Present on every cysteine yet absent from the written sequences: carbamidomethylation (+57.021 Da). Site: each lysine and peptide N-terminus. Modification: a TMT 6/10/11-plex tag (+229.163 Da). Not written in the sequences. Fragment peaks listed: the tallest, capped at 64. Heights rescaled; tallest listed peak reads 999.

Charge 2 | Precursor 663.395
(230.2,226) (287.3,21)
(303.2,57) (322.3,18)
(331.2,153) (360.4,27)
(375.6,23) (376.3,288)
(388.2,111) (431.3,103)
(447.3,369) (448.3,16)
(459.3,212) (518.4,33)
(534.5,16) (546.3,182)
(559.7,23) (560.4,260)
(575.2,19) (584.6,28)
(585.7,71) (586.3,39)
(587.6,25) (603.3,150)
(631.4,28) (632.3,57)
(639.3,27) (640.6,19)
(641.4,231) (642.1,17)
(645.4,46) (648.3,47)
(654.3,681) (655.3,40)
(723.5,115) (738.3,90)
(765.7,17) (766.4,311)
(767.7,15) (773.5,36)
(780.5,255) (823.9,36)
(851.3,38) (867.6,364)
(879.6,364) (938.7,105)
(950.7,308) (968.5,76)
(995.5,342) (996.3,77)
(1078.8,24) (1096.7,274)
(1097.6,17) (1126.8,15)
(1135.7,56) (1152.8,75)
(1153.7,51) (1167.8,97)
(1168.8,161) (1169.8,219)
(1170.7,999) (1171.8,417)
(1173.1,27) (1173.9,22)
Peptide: TGASGYLAK
Probability correct: 99%
Calculated monoisotopic mass: 1324.7756 Da
Share of listed intensity explained: 56%
Measured neutral mass: 1324.775 Da
Fragment assignments:
303.2 → a1
331.2 → b1
360.4 → a2
376.3 → y1
388.2 → b2
431.3 → a3
447.3 → y2
448.3 → y2 iso1
459.3 → b3
518.4 → a4
546.3 → b4
560.4 → y3
586.3 → b5-NH3
603.3 → b5
654.3 → parent-H2O++
723.5 → y4
766.4 → b6
780.5 → y5
867.6 → y6
879.6 → b7
938.7 → y7
950.7 → b8
995.5 → y8

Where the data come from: The sample under study is from Paratrimastix pyriformis. Conditions of this sample: material: cells; tmt channels: differential centrifugation subcellular fractions (LOPIT). Cleavage enzyme: trypsin. The mass spectrometer used was Orbitrap Fusion, with CID as the fragmentation method. MS2 resolution: low (0.5 m/z tolerance).